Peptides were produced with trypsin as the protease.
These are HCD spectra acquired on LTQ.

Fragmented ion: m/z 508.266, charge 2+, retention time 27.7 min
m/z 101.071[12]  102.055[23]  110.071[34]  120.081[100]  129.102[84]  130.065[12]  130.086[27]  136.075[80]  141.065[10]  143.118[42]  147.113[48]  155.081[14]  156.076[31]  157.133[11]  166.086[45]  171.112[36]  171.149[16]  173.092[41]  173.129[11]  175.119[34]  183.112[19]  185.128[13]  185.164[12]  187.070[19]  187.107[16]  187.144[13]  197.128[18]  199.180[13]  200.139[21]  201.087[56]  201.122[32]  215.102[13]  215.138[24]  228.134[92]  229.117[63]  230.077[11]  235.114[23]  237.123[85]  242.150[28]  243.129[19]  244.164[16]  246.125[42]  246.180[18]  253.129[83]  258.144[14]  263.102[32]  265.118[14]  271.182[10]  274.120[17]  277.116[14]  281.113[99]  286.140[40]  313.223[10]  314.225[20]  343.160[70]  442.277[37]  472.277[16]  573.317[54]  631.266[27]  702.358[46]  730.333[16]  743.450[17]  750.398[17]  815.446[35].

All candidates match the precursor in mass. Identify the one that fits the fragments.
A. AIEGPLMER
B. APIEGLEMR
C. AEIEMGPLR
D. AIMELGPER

Option C: AEIEMGPLR.

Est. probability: 99%
Marked peaks:
102.055: imm. E
173.092: a2
175.119: y1
201.087: b2
442.277: y4
573.317: y5
631.266: b6
702.358: y6
815.446: y7